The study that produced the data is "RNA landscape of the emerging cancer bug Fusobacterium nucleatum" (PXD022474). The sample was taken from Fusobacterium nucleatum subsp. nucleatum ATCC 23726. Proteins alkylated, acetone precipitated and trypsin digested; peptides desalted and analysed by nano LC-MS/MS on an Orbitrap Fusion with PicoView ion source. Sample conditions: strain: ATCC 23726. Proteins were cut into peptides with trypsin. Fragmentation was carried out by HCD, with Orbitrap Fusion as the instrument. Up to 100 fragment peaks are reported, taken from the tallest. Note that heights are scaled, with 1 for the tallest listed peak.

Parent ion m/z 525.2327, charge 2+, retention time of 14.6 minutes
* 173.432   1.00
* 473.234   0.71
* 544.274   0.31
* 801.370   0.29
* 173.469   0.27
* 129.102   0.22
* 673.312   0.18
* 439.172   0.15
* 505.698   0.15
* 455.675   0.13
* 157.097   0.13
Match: M[Oxidation]TGAEAPNDK, probability 90%
Modifications: oxidation on M1
Elemental formula: C41H68N12O18S
Theoretical neutral mass: 1048.4495 Da
Matched intensity: 48%
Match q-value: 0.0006
Protein: Organic solvent tolerance protein OstA (HMPREF0397_0253, D5RAL8)
Location: 117-126
Species: Fusobacterium nucleatum
Observed mass: 1048.451 Da
Residues the ladder does not order: M1-T2, G3-A4, P7-K10
Peak identities:
y(1)-H2O: 129.102
y(4): 473.234
y(5): 544.274
y(6): 673.312
y(8): 801.370